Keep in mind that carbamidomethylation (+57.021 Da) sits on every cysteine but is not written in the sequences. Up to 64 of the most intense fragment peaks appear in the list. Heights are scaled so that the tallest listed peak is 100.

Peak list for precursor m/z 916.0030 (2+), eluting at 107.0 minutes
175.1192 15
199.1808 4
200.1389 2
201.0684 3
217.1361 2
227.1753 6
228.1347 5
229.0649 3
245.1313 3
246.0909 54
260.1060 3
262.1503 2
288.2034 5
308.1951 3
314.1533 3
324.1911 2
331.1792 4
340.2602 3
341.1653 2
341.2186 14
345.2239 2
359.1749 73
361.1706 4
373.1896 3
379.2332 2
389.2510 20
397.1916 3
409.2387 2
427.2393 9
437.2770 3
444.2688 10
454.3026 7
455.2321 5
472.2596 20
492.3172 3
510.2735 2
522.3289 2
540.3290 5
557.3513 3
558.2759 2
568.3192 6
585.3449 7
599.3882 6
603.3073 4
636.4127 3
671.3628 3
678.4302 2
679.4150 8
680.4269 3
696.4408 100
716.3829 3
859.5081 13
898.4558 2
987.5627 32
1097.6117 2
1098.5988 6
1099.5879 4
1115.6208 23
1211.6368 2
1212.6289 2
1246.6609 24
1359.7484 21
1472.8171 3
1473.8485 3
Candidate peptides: {"MNLILMQAGYPPITIR": "99%"}
Mass error: +1.0 ppm; Bonds covered: 12 of 15; Protein match: Protein adenylyltransferase FICD (FICD, Q9BVA6); Protein's organism: Homo sapiens; Order taken from the database: M1-N2, A8-G9, P12-I13
Annotation: 175.1192 [y1], 288.2034 [y2], 389.2510 [y3], 599.3882 [y5], 696.4408 [y6], 859.5081 [y7], 987.5627 [y9], 1115.6208 [y10], 1246.6609 [y11], 1359.7484 [y12], 246.0909 [b2], 359.1749 [b3], 472.2596 [b4], 585.3449 [b5], 716.3829 [b6], 678.4302 [y6-H2O], 679.4150 [y6-NH3], 1097.6117 [y10-H2O], 1098.5988 [y10-NH3], 229.0649 [b2-NH3], 341.1653 [b3-H2O], 455.2321 [b4-NH3], 568.3192 [b5-NH3], 898.4558 [b8-NH3], 331.1792 [a3], 557.3513 [a5], 199.1808 [int. LI-CO], 200.1389 [int. NL-CO], 217.1361 [int. LM-CO], 227.1753 [int. LI], 228.1347 [int. NL], 245.1313 [int. LM], 260.1060 [int. MQ], 308.1951 [int. PPI], 340.2602 [int. LIL], 341.2186 [int. NLI], 373.1896 [int. LMQ], 454.3026 [int. NLIL], 522.3289 [int. PPITI]

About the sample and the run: The sample was sourced from Homo sapiens. Sample details: method: LC-MS/MS Q Exactive. Peptides were fragmented with HCD.